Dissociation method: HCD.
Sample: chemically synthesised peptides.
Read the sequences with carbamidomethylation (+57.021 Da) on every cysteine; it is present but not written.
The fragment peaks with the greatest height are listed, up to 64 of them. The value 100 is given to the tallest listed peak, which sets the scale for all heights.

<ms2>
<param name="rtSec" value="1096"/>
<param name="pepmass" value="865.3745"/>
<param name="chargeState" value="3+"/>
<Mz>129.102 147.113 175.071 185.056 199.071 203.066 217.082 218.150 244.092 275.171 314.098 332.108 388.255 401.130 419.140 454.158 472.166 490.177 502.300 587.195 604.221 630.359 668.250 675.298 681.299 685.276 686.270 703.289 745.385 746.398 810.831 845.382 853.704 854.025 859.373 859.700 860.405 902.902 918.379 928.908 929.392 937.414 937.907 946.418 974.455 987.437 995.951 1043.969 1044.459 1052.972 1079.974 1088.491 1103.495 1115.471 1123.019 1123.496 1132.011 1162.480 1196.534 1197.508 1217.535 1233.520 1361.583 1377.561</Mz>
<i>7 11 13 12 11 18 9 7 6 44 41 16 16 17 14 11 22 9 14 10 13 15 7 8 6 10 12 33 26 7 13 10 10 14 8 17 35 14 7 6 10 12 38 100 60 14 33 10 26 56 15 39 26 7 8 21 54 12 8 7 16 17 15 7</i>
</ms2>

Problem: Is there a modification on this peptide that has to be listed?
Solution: No modifications to list.

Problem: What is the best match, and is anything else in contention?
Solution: DSESANVSDKEAGSNENDDQNLGAK
Reliability: 99%
Runners-up: none

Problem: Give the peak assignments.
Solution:
y1-H2O 129.102
y1 147.113
a2 175.071
b2-H2O 185.056
internal SE-H2O 199.071
b2 203.066
internal SE 217.082
y2 218.150
internal NE 244.092
y3 275.171
b3-H2O 314.098
b3 332.108
y4 388.255
b4-H2O 401.130
b4 419.140
b5-H2O 472.166
b5 490.177
y5 502.300
b6-NH3 587.195
b6 604.221
y6 630.359
a7 675.298
y13++ 681.299
b7-H2O 685.276
b7-NH3 686.270
b7 703.289
y7 745.385
b16++ 810.831
y16++ 845.382
precursor-H2O+++ 859.373
precursor-NH3+++ 859.700
y8 860.405
y17++ 902.902
y18-H2O++ 937.414
y18-NH3++ 937.907
y18++ 946.418
y9 974.455
y19-NH3++ 987.437
y19++ 995.951
y20-H2O++ 1043.969
y20-NH3++ 1044.459
y20++ 1052.972
y21-NH3++ 1079.974
y21++ 1088.491
y10 1103.495
y22-NH3++ 1123.496
y22++ 1132.011
b11 1162.480
y23++ 1196.534
y11 1217.535
b12 1233.520
y13 1361.583
b14 1377.561

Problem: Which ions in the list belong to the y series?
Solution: y1, y2, y3, y4, y5, y6, y7, y8, y9, y10, y11, y13, y16, y17, y18, y19, y20, y21, y22 and y23.

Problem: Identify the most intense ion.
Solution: m/z 946.418: y18++, the last 18 residues (SDKEAGSNENDDQNLGAK), charge 2+.

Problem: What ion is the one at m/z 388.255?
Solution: m/z 388.255 is labelled y4, which refers to the last 4 residues (LGAK), charge 1+.

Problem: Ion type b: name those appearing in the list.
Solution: b2, b3, b4, b5, b6, b7, b11, b12, b14 and b16.